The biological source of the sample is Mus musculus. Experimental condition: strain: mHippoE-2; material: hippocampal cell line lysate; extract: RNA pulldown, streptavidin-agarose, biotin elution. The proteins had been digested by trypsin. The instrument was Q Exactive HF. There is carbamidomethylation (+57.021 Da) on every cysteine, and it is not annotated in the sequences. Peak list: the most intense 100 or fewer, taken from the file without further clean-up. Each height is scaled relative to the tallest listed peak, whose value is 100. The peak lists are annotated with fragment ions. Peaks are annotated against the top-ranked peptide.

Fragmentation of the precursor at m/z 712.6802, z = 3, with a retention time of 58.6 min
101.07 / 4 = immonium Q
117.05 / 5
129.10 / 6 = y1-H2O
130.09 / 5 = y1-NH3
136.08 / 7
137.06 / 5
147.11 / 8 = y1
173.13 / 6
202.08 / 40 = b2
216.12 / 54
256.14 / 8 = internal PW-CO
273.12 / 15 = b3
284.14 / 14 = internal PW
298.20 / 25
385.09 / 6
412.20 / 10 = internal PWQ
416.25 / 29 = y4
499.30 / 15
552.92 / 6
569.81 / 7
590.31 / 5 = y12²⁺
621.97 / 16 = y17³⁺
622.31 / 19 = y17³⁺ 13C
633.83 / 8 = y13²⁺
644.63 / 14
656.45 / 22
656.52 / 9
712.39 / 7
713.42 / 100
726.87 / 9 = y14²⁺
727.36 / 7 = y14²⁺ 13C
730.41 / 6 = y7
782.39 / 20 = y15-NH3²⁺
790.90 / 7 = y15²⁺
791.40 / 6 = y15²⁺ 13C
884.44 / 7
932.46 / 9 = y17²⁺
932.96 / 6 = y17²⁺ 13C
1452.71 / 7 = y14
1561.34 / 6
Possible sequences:
1. SNAPWQWSGPASHNSLPATK, high, 90%
PTMs: none
Chemical formula: C95H138N28O29
Monoisotopic mass: 2135.0185 Da
Share of listed intensity explained: 47%
Bond coverage: 9 of 19
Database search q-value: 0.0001
From protein: Signal-induced proliferation-associated 1-like protein 3 (Sipa1l3, G3X9J0)
Protein positions: 1072-1091
Protein's organism: Mus musculus